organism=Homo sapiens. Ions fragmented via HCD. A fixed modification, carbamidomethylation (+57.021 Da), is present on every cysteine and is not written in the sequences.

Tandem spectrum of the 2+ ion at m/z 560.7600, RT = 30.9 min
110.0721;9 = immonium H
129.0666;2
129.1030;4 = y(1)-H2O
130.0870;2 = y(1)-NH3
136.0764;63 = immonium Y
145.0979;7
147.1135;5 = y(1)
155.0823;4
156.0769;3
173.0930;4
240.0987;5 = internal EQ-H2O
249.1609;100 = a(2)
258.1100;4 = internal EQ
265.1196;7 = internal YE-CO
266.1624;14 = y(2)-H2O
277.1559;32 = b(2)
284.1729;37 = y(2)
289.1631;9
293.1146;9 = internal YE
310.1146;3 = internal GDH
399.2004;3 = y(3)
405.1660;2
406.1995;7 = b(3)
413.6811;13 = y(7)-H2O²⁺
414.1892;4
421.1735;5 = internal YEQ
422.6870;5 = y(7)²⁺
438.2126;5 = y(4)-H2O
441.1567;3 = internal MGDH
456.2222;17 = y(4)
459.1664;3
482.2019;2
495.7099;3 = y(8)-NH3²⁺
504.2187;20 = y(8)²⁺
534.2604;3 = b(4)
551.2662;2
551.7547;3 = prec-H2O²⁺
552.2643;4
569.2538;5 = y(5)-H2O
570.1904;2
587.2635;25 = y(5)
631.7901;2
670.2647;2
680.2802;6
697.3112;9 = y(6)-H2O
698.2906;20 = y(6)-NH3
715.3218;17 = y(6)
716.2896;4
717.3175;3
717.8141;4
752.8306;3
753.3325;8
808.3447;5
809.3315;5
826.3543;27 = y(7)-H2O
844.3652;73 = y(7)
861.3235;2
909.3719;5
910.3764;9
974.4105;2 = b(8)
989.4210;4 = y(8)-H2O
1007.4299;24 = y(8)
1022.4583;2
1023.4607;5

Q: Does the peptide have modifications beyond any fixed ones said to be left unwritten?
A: None to report.

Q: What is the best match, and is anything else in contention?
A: LYEQMGDHK
Confidence: secure

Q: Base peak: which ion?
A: mz=249.1609; ion=a(2); description=the first 2 residues (LY), charge 1+, minus CO

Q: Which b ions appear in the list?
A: b2, b3, b4 and b8.

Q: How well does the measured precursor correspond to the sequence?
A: Against the calculated m/z of 560.7582, the error is +3.2 ppm.